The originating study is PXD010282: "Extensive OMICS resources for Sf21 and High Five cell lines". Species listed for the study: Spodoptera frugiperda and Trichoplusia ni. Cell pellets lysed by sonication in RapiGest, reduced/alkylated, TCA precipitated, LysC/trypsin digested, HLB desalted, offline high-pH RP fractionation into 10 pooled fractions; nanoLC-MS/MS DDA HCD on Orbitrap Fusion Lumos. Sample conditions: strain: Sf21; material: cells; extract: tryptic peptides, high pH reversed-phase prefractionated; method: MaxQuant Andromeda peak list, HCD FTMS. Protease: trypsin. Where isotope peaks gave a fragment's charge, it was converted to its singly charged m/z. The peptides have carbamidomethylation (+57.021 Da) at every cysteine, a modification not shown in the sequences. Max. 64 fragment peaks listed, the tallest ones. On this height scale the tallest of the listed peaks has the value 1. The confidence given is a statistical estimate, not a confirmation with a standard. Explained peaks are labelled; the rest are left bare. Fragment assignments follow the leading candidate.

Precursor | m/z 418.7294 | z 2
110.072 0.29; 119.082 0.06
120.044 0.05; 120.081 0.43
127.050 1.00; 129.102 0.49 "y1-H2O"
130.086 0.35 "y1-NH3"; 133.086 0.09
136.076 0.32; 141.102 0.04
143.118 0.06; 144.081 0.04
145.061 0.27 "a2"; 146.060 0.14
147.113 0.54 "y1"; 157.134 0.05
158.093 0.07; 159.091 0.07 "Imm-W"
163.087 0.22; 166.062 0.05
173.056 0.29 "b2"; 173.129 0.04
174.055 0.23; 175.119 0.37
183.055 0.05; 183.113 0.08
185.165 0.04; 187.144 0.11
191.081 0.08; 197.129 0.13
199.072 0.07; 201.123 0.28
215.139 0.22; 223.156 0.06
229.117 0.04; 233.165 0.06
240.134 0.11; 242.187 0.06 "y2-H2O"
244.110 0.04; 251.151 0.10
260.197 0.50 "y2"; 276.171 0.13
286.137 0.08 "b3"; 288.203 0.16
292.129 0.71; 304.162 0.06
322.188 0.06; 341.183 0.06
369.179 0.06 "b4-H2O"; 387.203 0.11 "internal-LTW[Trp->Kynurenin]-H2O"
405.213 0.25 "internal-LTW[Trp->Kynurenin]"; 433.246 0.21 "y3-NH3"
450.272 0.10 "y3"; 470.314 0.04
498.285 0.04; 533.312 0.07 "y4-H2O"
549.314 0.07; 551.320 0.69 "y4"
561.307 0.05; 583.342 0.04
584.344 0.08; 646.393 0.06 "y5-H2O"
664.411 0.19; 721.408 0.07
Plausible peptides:
#1 GDLTW[Trp->Kynurenin]IK 0.90
Modified residues: oxidation to kynurenine on W5
Error: +0.3 ppm
Explained intensity: 38%
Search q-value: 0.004
Stretches of unproven order: G1-D2